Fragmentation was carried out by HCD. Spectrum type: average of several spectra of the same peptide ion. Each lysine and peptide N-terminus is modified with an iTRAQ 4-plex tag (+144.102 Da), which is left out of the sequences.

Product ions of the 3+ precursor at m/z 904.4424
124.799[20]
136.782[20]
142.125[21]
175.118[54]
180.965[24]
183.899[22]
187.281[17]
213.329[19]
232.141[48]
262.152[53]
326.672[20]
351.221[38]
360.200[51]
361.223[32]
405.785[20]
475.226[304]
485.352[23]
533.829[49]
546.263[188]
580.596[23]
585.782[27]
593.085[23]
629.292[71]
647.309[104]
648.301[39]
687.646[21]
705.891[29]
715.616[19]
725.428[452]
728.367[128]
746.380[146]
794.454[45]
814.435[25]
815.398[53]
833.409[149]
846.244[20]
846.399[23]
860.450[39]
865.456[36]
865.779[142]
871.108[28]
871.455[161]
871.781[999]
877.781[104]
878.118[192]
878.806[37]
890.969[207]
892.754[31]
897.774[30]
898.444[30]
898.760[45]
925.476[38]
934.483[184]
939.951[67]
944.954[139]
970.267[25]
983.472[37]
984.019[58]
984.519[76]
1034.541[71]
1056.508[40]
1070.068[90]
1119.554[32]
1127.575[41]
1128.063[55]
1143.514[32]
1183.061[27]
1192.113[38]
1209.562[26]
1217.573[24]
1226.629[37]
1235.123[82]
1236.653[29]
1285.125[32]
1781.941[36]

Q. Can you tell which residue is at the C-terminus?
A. Arginine, written R.

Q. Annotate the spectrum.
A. [(175.118, "y1 +R"), (262.152, "y2 +S"), (361.223, "y3 +V"), (725.428, "y7"), (939.951, "y16^2"), (983.472, "y17^2 +S"), (232.141, "b1 +S"), (360.200, "b2 +Q"), (475.226, "b3 +D"), (546.263, "b4 +A"), (647.309, "b5 +T"), (746.380, "b6 +V"), (833.409, "b7 +S"), (794.454, "y8-98"), (533.829, "y9-98^2"), (705.891, "y12-98^2"), (890.969, "y16-98^2"), (934.483, "y17-98^2"), (984.019, "y18-98^2"), (1034.541, "y19-98^2"), (1070.068, "y20-98^2"), (1127.575, "y21-98^2"), (629.292, "b5-18"), (728.367, "b6-18"), (815.398, "b7-18"), (1056.508, "b10-18"), (944.954, "b16-98^2"), (871.781, "precursor-98^3"), (898.444, "precursor-18^3"), (898.760, "precursor-17^3"), (984.519, "y18-98^2 13C"), (1128.063, "y21-98^2 13C")]

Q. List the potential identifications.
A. SQDATVSPGSEQSEKS(ph)PGPIVSR, probability 99%

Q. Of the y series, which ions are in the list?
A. y1, y2, y3, y7, y16 and y17.